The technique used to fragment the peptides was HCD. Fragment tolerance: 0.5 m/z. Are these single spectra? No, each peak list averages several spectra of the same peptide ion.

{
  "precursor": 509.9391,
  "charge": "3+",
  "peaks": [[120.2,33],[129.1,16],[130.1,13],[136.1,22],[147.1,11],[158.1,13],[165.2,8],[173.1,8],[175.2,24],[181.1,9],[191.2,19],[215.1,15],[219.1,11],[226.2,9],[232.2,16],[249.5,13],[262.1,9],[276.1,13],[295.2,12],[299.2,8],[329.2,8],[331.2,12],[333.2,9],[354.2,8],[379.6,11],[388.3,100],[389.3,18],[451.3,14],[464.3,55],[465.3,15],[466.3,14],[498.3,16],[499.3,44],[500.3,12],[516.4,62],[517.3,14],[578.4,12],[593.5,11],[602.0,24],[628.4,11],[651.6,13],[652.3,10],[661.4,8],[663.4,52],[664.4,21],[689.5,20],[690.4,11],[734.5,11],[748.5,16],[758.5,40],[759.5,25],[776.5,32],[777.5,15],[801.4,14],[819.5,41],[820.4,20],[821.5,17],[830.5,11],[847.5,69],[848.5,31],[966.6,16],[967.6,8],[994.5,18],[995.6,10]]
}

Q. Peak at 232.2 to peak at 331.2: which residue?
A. A difference of 99.0 is observed; it matches valine (V), residue mass 99.1.

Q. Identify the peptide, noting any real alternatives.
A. EPVRPQSAFQGVGR (high)

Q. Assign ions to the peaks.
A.
| m/z | ion |
|---|---|
| 120.2 | Imm-F |
| 158.1 | y(1)-NH3 |
| 175.2 | y(1) |
| 215.1 | y(2)-NH3 |
| 232.2 | y(2) |
| 331.2 | y(3) |
| 354.2 | b(6)++ |
| 388.3 | y(4) |
| 389.3 | y(4) M+1 |
| 464.3 | b(4)-H2O |
| 499.3 | y(5)-NH3 |
| 500.3 | y(5)-NH3 M+1 |
| 516.4 | y(5) |
| 517.3 | y(5) M+1 |
| 602.0 | y(11)++ |
| 651.6 | y(12)++ |
| 663.4 | y(6) |
| 664.4 | y(6) M+1 |
| 689.5 | b(6)-H2O |
| 734.5 | y(7) |
| 776.5 | b(7)-H2O |
| 777.5 | b(7)-H2O M+1 |
| 847.5 | b(8)-H2O |
| 848.5 | b(8)-H2O M+1 |
| 994.5 | b(9)-H2O |
| 995.6 | b(9)-H2O M+1 |

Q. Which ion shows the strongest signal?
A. m/z 388.3 is identified as y(4), representing the last 4 residues (GVGR), charge 1+.